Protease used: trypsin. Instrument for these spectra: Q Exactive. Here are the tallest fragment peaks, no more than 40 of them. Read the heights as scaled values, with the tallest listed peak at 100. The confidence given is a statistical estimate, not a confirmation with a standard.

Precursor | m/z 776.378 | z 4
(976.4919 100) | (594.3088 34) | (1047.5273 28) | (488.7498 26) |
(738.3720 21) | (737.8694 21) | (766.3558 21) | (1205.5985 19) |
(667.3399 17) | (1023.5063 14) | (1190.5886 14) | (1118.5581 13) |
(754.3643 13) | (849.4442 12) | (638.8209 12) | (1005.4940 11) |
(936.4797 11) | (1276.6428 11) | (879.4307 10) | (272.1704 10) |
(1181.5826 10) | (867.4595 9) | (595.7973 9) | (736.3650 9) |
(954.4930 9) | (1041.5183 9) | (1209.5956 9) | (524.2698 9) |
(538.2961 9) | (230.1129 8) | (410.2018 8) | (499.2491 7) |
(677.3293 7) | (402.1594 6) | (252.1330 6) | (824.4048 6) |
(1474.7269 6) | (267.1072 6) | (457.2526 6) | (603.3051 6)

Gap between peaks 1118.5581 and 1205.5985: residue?
The step is 87.0404; serine (S) has residue mass 87.0320 and matches it.

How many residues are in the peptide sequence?
It contains 30 residues.

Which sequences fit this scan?
TVTVHESLSSWTQGDPTASAAPLGDHANPR, probability 0.99

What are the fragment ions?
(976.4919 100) [y9] | (594.3088 34) [y5] | (1047.5273 28) [y10] | (488.7498 26) [y9^2+] |
(738.3720 21) [y15^2+ M+1] | (737.8694 21) [y15^2+] | (766.3558 21) [y7] | (1205.5985 19) [y12] |
(667.3399 17) [b6] | (1023.5063 14) [b10-18] | (1190.5886 14) [n/a] | (1118.5581 13) [y11] |
(754.3643 13) [b7] | (849.4442 12) [b8-18] | (638.8209 12) [y13^2+] | (1005.4940 11) [n/a] |
(936.4797 11) [b9-18] | (1276.6428 11) [y13] | (879.4307 10) [y8] | (272.1704 10) [y2] |
(1181.5826 10) [n/a] | (867.4595 9) [b8] | (595.7973 9) [n/a] | (736.3650 9) [b7-18] |
(954.4930 9) [b9] | (1041.5183 9) [b10] | (1209.5956 9) [b11-18] | (524.2698 9) [y10^2+] |
(538.2961 9) [b5] | (230.1129 8) [int TQ] | (410.2018 8) [n/a] | (499.2491 7) [int PTASAA] |
(677.3293 7) [n/a] | (402.1594 6) [int TQGD] | (252.1330 6) [n/a] | (824.4048 6) [n/a] |
(1474.7269 6) [y15] | (267.1072 6) [int HE] | (457.2526 6) [y4] | (603.3051 6) [y12^2+]